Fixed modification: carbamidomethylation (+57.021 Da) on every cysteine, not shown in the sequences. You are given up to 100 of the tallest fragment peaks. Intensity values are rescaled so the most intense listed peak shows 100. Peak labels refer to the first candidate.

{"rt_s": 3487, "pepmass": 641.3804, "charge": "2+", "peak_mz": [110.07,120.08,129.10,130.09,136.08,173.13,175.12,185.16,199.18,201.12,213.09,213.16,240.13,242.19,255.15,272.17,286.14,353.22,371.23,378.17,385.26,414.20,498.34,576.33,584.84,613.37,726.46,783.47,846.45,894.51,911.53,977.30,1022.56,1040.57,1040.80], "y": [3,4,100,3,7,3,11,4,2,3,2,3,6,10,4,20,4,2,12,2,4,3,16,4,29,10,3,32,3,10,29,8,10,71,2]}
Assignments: 175.12 y(1) | 242.19 b(2) | 255.15 y(2)-NH3 | 272.17 y(2) | 286.14 internal GLD | 353.22 b(3)-H2O | 371.23 b(3) | 385.26 y(3) | 414.20 internal QGLD | 498.34 y(4) | 576.33 y(10)-NH3^2 | 584.84 y(10)^2 | 613.37 y(5) | 726.46 y(6) | 783.47 y(7) | 894.51 y(8)-NH3 | 911.53 y(8) | 1022.56 y(9)-H2O | 1040.57 y(9)
Candidate: IKEQGLDIIPR
Reliability: confident, 99%
Mods: none
Chemical formula: C57H100N16O17
Error: +0.8 ppm
Explained intensity: 65%
Precursor neutral mass: 1280.746 Da
Order not fixed by the main ion series: none

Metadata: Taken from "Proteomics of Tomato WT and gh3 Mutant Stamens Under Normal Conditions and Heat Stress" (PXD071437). The biological source of the sample is Solanum lycopersicum. Sample details: strain: Micro-Tom; material: stamens from 10 mm floral buds. Protease: trypsin. For these measurements the instrument was Q Exactive.